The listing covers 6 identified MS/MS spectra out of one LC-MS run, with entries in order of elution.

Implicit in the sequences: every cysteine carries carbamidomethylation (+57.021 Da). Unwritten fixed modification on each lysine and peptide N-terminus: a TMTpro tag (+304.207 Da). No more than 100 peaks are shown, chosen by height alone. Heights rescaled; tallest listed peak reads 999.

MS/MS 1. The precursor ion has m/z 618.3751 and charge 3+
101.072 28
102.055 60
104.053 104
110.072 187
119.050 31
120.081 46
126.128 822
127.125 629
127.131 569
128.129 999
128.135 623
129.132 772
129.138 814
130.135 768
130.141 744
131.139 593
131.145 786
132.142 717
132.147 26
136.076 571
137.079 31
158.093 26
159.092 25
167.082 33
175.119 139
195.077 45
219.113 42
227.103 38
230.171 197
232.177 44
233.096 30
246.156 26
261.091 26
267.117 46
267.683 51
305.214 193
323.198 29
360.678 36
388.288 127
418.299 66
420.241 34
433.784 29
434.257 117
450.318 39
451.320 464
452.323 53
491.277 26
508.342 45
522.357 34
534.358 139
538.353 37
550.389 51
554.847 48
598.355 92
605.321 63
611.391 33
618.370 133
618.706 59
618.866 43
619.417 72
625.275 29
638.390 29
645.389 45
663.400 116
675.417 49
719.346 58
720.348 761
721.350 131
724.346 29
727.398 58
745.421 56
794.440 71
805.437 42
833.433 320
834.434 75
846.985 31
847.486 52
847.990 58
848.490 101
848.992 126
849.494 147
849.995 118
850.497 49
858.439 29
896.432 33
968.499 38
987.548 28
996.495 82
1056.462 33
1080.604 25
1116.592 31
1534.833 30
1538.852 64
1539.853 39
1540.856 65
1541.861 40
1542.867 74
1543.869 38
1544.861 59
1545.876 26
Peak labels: 175.119 = y1, 745.421 = y6, 987.548 = y8, 1116.592 = y9, 433.784 = b2^2, 554.847 = b4^2, 611.391 = b5^2, 675.417 = b6^2, 158.093 = y1-NH3, 618.370 = prec^3, 101.072 = Imm-Q, 102.055 = Imm-E, 305.214 = whole tag, 126.128 = reporter ion, 127.125 = reporter ion, 127.131 = reporter ion, 128.129 = reporter ion, 128.135 = reporter ion, 129.132 = reporter ion, 129.138 = reporter ion, 130.135 = reporter ion, 130.141 = reporter ion, 131.139 = reporter ion, 131.145 = reporter ion, 132.142 = reporter ion, 132.147 = reporter ion, 618.706 = prec^3 M+1
Leading candidate: KEIELQVTER - 90%
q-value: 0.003

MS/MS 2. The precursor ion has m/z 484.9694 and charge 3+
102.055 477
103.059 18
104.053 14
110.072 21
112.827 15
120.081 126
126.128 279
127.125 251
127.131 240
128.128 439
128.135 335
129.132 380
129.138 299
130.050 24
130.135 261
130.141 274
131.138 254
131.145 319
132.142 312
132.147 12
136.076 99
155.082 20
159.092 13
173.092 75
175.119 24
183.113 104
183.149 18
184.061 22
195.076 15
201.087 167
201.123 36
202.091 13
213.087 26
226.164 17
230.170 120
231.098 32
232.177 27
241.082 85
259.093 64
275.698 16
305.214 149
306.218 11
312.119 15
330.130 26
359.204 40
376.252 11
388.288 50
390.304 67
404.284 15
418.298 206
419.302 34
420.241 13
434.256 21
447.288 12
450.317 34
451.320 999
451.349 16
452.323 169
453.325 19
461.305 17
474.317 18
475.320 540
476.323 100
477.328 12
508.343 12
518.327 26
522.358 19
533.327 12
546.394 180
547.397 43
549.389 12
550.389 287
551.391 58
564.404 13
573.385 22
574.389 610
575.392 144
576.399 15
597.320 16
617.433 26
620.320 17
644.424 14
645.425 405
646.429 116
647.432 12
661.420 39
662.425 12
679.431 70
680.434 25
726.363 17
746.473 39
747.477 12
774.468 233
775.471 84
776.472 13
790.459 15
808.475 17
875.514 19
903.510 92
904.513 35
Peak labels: 451.320 = y1, 226.164 = y1^2, 550.389 = y2, 275.698 = y2^2, 679.431 = y3, 808.475 = y4, 418.298 = b1, 475.320 = b2, 574.389 = b3, 645.425 = b4, 774.468 = b5, 903.510 = b6, 661.420 = y3-H2O, 790.459 = y4-H2O, 390.304 = a1, 546.394 = a3, 617.433 = a4, 746.473 = a5, 875.514 = a6, 173.092 = AE-CO internal, 201.087 = AE internal, 231.098 = EE-CO internal, 241.082 = EE-H2O internal, 259.093 = EE internal, 312.119 = AEE-H2O internal, 330.130 = AEE internal, 102.055 = Imm-E, 305.214 = whole tag, 126.128 = reporter ion, 127.125 = reporter ion, 127.131 = reporter ion, 128.128 = reporter ion, 128.135 = reporter ion, 129.132 = reporter ion, 129.138 = reporter ion, 130.135 = reporter ion, 130.141 = reporter ion, 131.138 = reporter ion, 131.145 = reporter ion, 132.142 = reporter ion, 132.147 = reporter ion, 103.059 = Imm-E M+1, 202.091 = AE internal M+1, 306.218 = whole tag M+1, 419.302 = b1 M+1, 452.323 = y1 M+1, 453.325 = y1 M+2, 476.323 = b2 M+1, 477.328 = b2 M+2, 547.397 = a3 M+1, 551.391 = y2 M+1, 575.392 = b3 M+1, 576.399 = b3 M+2, 646.429 = b4 M+1, 647.432 = b4 M+2, 662.425 = y3-H2O M+1, 680.434 = y3 M+1, 747.477 = a5 M+1, 775.471 = b5 M+1, 776.472 = b5 M+2, 904.513 = b6 M+1
Leading candidate: LGVAEEVK - 99%
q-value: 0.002

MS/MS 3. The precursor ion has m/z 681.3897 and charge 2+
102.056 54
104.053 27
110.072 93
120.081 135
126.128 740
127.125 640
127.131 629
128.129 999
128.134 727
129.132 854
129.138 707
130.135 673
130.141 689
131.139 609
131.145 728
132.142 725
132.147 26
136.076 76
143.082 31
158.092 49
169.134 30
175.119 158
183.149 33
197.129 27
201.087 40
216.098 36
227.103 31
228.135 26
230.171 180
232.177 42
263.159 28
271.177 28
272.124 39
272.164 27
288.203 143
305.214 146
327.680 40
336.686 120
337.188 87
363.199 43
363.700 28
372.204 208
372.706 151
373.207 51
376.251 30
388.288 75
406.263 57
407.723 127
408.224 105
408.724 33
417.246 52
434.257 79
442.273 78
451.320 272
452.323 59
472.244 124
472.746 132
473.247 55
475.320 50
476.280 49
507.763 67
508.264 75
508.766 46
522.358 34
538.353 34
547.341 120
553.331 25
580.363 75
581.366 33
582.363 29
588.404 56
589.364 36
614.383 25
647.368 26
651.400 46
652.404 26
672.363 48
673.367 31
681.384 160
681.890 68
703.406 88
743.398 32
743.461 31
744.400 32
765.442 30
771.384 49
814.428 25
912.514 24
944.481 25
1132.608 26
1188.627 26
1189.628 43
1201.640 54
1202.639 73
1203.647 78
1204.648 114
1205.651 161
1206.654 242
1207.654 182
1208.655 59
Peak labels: 175.119 = y1, 288.203 = y2, 417.246 = y3, 476.280 = b2, 589.364 = b3, 703.406 = b4, 158.092 = y1-NH3, 271.177 = y2-NH3, 681.384 = prec^2, 102.056 = Imm-E, 305.214 = whole tag, 126.128 = reporter ion, 127.125 = reporter ion, 127.131 = reporter ion, 128.129 = reporter ion, 128.134 = reporter ion, 129.132 = reporter ion, 129.138 = reporter ion, 130.135 = reporter ion, 130.141 = reporter ion, 131.139 = reporter ion, 131.145 = reporter ion, 132.142 = reporter ion, 132.147 = reporter ion, 681.890 = prec^2 M+1
Leading candidate: GNINIEELR - 90%
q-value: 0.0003

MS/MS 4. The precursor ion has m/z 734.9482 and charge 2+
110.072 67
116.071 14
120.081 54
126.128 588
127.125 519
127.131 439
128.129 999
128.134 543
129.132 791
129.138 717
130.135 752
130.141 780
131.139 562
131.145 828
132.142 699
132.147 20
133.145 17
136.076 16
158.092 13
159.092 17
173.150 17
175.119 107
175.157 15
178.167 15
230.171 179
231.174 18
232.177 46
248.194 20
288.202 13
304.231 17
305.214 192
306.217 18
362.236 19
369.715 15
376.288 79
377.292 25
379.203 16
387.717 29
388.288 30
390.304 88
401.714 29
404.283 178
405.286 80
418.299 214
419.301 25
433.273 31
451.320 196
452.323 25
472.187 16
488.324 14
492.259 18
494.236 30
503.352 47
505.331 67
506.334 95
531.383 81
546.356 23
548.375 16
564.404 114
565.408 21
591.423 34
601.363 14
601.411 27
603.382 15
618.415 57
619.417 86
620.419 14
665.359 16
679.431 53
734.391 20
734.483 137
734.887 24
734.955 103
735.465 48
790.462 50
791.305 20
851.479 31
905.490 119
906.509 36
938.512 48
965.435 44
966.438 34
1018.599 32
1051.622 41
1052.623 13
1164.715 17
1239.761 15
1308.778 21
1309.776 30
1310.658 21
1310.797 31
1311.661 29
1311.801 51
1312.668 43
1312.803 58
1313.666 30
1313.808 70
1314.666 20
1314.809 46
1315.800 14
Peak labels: 451.320 = y1, 564.404 = y2, 679.431 = y3, 851.479 = y5, 938.512 = y6, 418.299 = b1, 531.383 = b2, 618.415 = b3, 790.462 = b5, 905.490 = b6, 390.304 = a1, 305.214 = whole tag, 126.128 = reporter ion, 127.125 = reporter ion, 127.131 = reporter ion, 128.129 = reporter ion, 128.134 = reporter ion, 129.132 = reporter ion, 129.138 = reporter ion, 130.135 = reporter ion, 130.141 = reporter ion, 131.139 = reporter ion, 131.145 = reporter ion, 132.142 = reporter ion, 132.147 = reporter ion, 133.145 = reporter ion, 306.217 = whole tag M+1, 419.301 = b1 M+1, 452.323 = y1 M+1, 565.408 = y2 M+1
Leading candidate: LLSGDDIK - 99%
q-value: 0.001

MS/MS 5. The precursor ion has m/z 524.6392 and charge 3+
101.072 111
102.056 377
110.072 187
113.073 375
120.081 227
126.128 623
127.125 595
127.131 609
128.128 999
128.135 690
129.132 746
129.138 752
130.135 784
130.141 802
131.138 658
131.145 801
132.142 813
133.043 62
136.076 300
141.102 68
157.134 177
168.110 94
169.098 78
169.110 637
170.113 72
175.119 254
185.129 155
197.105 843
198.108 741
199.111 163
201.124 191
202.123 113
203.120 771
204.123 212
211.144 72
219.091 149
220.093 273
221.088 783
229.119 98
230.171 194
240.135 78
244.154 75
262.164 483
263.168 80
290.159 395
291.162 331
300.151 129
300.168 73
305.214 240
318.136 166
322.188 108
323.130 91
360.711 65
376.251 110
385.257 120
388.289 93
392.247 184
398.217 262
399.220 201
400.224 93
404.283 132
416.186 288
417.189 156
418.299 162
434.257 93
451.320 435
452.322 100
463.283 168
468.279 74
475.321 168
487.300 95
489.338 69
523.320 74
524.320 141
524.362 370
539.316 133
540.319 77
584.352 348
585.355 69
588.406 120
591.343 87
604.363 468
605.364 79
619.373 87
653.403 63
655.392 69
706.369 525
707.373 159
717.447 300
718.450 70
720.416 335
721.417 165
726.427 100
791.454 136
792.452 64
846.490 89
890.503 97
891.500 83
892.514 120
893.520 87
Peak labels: 175.119 = y1, 487.300 = y5, 244.154 = y5^2, 584.352 = y6, 655.392 = y7, 726.427 = y8, 418.299 = b1, 489.338 = b2, 604.363 = b3, 717.447 = b4, 846.490 = b5, 102.056 = Imm-E, 305.214 = whole tag, 126.128 = reporter ion, 127.125 = reporter ion, 127.131 = reporter ion, 128.128 = reporter ion, 128.135 = reporter ion, 129.132 = reporter ion, 129.138 = reporter ion, 130.135 = reporter ion, 130.141 = reporter ion, 131.138 = reporter ion, 131.145 = reporter ion, 132.142 = reporter ion, 585.355 = y6 M+1, 605.364 = b3 M+1, 718.450 = b4 M+1
Leading candidate: LADLEAAPAAVAR - 90%
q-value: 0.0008

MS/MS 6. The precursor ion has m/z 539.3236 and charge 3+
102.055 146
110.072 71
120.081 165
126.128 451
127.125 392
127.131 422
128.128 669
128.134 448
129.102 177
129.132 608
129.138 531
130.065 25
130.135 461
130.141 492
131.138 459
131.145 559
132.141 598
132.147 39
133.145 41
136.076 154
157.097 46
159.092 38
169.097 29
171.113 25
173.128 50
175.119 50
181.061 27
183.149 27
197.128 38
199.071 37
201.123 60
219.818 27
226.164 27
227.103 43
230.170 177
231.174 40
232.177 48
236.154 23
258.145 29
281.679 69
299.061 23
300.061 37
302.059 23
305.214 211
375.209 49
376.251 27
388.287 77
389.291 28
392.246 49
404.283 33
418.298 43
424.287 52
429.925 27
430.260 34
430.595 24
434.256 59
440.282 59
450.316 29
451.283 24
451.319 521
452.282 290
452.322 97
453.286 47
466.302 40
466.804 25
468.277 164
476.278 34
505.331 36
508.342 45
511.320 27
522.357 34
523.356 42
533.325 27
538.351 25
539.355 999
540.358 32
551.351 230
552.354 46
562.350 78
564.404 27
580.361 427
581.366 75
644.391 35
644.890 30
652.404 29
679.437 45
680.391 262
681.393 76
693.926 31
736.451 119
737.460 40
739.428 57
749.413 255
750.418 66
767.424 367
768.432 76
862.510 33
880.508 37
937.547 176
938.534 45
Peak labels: 451.319 = y1, 226.164 = y1^2, 580.361 = y2, 679.437 = y3, 736.451 = y4, 452.282 = b1, 551.351 = b2, 680.391 = b3, 767.424 = b4, 880.508 = b5, 562.350 = y2-H2O, 281.679 = y2-H2O^2, 749.413 = b4-H2O, 424.287 = a1, 523.356 = a2, 652.404 = a3, 739.428 = a4, 129.102 = GV-CO internal, 157.097 = GV internal, 171.113 = LG internal, 173.128 = SL-CO internal, 201.123 = SL internal, 258.145 = SLG internal, 102.055 = Imm-E, 120.081 = Imm-F, 305.214 = whole tag, 126.128 = reporter ion, 127.125 = reporter ion, 127.131 = reporter ion, 128.128 = reporter ion, 128.134 = reporter ion, 129.132 = reporter ion, 129.138 = reporter ion, 130.135 = reporter ion, 130.141 = reporter ion, 131.138 = reporter ion, 131.145 = reporter ion, 132.141 = reporter ion, 132.147 = reporter ion, 133.145 = reporter ion, 452.322 = y1 M+1, 453.286 = b1 M+1, 552.354 = b2 M+1, 581.366 = y2 M+1, 681.393 = b3 M+1, 737.460 = y4 M+1, 750.418 = b4-H2O M+1, 768.432 = b4 M+1
Leading candidate: FVESLGVEK - 99%
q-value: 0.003

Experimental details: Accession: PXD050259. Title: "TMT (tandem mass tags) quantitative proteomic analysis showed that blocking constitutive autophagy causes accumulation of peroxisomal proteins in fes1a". The sample was obtained from Arabidopsis thaliana. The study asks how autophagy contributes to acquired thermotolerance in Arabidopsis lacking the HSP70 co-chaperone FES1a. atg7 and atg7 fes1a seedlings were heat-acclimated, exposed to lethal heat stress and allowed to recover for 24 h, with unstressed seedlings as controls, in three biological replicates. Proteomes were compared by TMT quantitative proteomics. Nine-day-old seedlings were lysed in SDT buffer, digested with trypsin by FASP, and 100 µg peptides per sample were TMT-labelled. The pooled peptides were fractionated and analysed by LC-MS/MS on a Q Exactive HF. The sample: material: seedlings; medium: MS solid medium. Enzyme: trypsin. For these measurements the instrument was Q Exactive HF and fragmentation was done by HCD.